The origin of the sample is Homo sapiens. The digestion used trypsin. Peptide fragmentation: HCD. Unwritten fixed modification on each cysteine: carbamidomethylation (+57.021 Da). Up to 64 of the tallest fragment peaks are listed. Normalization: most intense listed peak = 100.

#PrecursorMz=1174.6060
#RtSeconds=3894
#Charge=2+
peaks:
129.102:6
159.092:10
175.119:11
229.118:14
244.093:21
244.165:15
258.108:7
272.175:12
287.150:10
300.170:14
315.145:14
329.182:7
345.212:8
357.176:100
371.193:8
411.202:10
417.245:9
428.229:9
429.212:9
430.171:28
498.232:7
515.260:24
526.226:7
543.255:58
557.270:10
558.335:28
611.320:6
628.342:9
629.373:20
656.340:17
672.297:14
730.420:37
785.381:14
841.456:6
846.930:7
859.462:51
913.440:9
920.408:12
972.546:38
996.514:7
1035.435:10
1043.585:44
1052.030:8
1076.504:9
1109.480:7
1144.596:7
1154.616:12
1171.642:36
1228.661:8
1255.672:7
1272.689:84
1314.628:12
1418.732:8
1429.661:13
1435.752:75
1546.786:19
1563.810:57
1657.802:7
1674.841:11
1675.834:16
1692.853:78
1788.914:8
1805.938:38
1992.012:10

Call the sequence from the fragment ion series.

Precursor m/z = 1174.6060, charge = 2+, neutral mass = 2347.197 Da.

y-ion series, C-terminus onward, starting at 19.018 (water plus a proton):
y2 244.165: +225.147 = possibly K + P (order not shown)
y3 345.212: +101.047 = T
y5 558.335: +213.123 = possibly G + R, or N + V (order not shown)
y6 629.373: +71.038 = A
y7 730.420: +101.047 = T
y8 859.462: +129.042 = E
y9 972.546: +113.084 = L/I
y10 1043.585: +71.039 = A
y11 1171.642: +128.057 = Q
y12 1272.689: +101.047 = T
y13 1435.752: +163.063 = Y
y14 1563.810: +128.058 = Q
y15 1692.853: +129.043 = E
y16 1805.938: +113.085 = L/I
y17 1992.012: +186.074 = W
The last y ion falls 356.19 short of MH+, which corresponds to a gap, not read here

The b-ion series, read from the N-terminus, with a start of 1.007 (one proton):
b2 229.118: +228.111 = possibly D + L/I, or E + V, or M + P (order not shown)
b3 357.176: +128.058 = Q
b4 543.255: +186.079 = W
b5 656.340: +113.085 = L/I
b6 785.381: +129.041 = E
b7 913.440: +128.059 = Q
b8 1076.504: +163.064 = Y

From these steps alone: <gap 228.111>QWLEQYTQALETA<gap 213.123>T<gap 225.147>. Each L may be isoleucine.

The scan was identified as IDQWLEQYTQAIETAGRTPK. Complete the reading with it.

228.111 Da is ID, whose residues add up to 228.111.
213.123 Da is GR, whose residues add up to 213.123.
225.147 Da is PK, whose residues add up to 225.148.
The whole peptide comes to 2347.181 Da, against 2347.197 measured.

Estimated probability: 99%
Peak annotations: 129.102 -> y1-H2O | 159.092 -> immonium W | 229.118 -> b2 | 244.093 -> int DQ | 244.165 -> y2 | 258.108 -> int EQ | 272.175 -> int WL-CO | 287.150 -> int QW-CO | 300.170 -> int WL | 315.145 -> int QW | 329.182 -> a3 | 345.212 -> y3 | 357.176 -> b3 | 371.193 -> int LEQ | 411.202 -> int WLE-H2O | 428.229 -> int QWL | 429.212 -> int WLE | 430.171 -> int DQW | 515.260 -> a4 | 526.226 -> b4-NH3 | 543.255 -> b4 | 557.270 -> int QWLE | 558.335 -> y5 | 628.342 -> a5 | 629.373 -> y6 | 656.340 -> b5 | 730.420 -> y7 | 785.381 -> b6 | 841.456 -> y8-H2O | 846.930 -> y15^2 | 859.462 -> y8 | 913.440 -> b7 | 972.546 -> y9 | 996.514 -> y17^2 | 1043.585 -> y10 | 1052.030 -> y18-NH3^2 | 1076.504 -> b8 | 1154.616 -> y11-NH3 | 1171.642 -> y11 | 1255.672 -> y12-NH3 | 1272.689 -> y12 | 1418.732 -> y13-NH3 | 1435.752 -> y13 | 1546.786 -> y14-NH3 | 1563.810 -> y14 | 1674.841 -> y15-H2O | 1675.834 -> y15-NH3 | 1692.853 -> y15 | 1788.914 -> y16-NH3 | 1805.938 -> y16 | 1992.012 -> y17